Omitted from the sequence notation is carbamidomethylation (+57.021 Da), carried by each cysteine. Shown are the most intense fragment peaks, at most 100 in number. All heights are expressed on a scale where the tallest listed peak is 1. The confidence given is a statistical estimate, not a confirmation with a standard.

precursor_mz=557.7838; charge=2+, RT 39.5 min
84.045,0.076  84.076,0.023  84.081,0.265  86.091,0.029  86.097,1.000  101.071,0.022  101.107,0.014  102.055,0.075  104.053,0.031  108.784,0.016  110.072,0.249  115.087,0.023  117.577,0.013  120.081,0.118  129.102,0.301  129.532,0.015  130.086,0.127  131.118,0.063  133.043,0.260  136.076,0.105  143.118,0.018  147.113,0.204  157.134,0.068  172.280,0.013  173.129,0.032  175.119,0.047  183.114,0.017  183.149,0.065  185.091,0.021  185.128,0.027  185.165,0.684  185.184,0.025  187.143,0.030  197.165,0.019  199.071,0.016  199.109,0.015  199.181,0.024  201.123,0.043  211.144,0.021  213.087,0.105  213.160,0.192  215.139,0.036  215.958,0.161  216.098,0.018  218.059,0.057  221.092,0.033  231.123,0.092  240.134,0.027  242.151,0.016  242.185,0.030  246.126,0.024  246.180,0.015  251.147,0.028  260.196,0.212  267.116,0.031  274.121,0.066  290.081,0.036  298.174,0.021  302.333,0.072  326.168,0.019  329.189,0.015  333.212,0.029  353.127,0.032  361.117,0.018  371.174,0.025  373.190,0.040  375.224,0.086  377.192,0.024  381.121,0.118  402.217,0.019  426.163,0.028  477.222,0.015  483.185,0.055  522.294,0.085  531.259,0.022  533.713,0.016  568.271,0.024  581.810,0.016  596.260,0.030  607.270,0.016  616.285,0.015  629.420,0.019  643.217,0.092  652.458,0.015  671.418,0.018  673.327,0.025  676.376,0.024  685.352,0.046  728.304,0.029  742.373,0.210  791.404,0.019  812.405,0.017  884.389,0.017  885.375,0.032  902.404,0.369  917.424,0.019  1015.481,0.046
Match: VLCGYFDLK
Estimated confidence: 0.99
Other candidates: none in contention
PTMs: only the fixed ones; Calculated monoisotopic mass: 1113.5529 Da; Mass error: +0.2 ppm; Share of listed intensity explained: 67%; Bond coverage: 8 of 8; Protein: Protein 21.1 (QR46_0672, A0A132NZ59); Species: Giardia duodenalis; Observed mass: 1113.553 Da; Residues whose order the peaks leave open: none
Annotated peaks:
147.113 → y1
260.196 → y2
375.224 → y3
522.294 → y4
685.352 → y5
742.373 → y6
902.404 → y7
1015.481 → y8
213.160 → b2
373.190 → b3
129.102 → y1-H2O
130.086 → y1-NH3
242.185 → y2-H2O
884.389 → y7-H2O
885.375 → y7-NH3
185.165 → a2
218.059 → CG internal
221.092 → GY internal
246.126 → LC-CO internal
274.121 → LC internal
381.121 → CGY internal
426.163 → YFD internal
483.185 → GYFD internal
84.081 → imm. K-NH3
86.097 → imm. L/I
101.107 → imm. K
120.081 → imm. F
133.043 → imm. C(cam)
136.076 → imm. Y

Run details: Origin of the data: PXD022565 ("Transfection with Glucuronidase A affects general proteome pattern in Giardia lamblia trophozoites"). The biological source of the sample is Giardia duodenalis assemblage B. Sample details: strain: WBC6; material: trophozoites; genotype: wild type (untransfected); medium: modified TYI-S-33. Digestion protease: trypsin. Mass spectrometer Q Exactive HF, fragmentation HCD.